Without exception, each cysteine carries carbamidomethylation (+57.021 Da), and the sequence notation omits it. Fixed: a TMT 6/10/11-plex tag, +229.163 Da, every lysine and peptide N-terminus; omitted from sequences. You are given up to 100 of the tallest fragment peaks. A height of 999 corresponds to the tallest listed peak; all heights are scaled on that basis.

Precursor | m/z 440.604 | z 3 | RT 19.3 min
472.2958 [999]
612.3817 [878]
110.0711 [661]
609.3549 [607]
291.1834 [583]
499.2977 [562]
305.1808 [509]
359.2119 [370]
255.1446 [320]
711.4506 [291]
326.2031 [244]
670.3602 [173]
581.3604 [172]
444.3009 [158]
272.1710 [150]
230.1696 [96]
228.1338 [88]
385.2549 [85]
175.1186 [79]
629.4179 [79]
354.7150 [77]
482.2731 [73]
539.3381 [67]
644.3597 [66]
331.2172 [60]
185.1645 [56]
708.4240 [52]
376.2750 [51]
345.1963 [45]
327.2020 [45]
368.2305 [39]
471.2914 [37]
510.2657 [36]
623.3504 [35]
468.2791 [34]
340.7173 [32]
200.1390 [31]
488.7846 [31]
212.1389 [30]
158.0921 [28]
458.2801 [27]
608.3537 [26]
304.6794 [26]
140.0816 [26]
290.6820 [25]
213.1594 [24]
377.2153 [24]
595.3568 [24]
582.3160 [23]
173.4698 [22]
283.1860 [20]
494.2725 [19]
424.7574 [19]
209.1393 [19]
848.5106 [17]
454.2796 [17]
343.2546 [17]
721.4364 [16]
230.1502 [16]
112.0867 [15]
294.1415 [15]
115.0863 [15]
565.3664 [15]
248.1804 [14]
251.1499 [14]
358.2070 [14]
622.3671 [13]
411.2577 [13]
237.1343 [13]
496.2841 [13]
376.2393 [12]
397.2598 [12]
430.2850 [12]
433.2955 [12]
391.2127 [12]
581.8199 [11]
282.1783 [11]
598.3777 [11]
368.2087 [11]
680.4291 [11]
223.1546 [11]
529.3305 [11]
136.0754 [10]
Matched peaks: 110.0711 -> immonium H | 112.0867 -> immonium R-NH3 | 158.0921 -> y1-NH3 | 175.1186 -> y1 | 185.1645 -> internal-VI-CO | 200.1390 -> internal-IN-CO | 209.1393 -> internal-HV-CO | 213.1594 -> internal-VI | 223.1546 -> internal-LH-CO | 228.1338 -> internal-IN | 230.1696 -> cleaved tag | 237.1343 -> internal-HV | 251.1499 -> internal-LH | 255.1446 -> y2-NH3 | 272.1710 -> y2 | 305.1808 -> b3++ | 327.2020 -> internal-VIN | 331.2172 -> a1 | 354.7150 -> b4++ | 359.2119 -> b1 | 368.2305 -> y3-NH3 | 385.2549 -> y3 | 411.2577 -> b5++ | 424.7574 -> y7++ | 444.3009 -> a2 | 468.2791 -> b6++ | 472.2958 -> b2 | 482.2731 -> y4-NH3 | 499.2977 -> y4 | 581.3604 -> a3 | 595.3568 -> y5-NH3 | 609.3549 -> b3 | 612.3817 -> y5 | 680.4291 -> a4 | 708.4240 -> b4 | 711.4506 -> y6 | 848.5106 -> y7
Rank 1: ELHVINLPR [99%]
PTMs: only the fixed ones | Molecular formula: C57[13C]4H103N16[15N]O15 | Calculated monoisotopic mass: 1318.7924 Da | Intensity explained: 77% | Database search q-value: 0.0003 | Neutral mass: 1318.790 Da

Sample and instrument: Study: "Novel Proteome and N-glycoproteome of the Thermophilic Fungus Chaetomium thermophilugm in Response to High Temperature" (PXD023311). Source species: Thermochaetoides thermophila. Sample conditions: strain: CGMCC 3.17990; material: mycelium; medium: CCM medium; time: 3 days growth; temperature: 30, 50 and 55 °C mixed in one TMT set; fraction: 13. Proteolysis was carried out with trypsin. Setup: Q Exactive Plus, HCD.